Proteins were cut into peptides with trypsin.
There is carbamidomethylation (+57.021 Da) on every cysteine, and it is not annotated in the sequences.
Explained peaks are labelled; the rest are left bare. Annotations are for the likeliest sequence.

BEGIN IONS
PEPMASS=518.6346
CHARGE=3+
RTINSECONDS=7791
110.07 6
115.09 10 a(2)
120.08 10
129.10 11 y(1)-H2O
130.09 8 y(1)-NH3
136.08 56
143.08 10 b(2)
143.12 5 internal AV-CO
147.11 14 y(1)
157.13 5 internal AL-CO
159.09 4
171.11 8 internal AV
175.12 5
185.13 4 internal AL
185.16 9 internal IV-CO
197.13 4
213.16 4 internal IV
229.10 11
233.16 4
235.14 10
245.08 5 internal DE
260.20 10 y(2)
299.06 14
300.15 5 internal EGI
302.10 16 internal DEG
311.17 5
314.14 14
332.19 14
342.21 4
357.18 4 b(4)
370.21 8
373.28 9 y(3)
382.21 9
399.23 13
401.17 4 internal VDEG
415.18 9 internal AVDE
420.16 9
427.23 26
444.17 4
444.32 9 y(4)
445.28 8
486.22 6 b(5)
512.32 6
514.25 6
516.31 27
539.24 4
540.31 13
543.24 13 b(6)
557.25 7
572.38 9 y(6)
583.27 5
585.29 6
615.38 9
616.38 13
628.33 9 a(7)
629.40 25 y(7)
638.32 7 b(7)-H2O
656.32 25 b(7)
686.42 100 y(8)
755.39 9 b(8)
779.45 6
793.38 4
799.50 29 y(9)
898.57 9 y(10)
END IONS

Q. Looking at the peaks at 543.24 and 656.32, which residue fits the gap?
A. That is a gap of 113.08, so it matches leucine or isoleucine (L/I) (residue mass 113.08).

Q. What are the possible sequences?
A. AAVDEGIVIGGGAALIK
Assignment confidence: almost certain

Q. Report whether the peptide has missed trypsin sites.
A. No, none.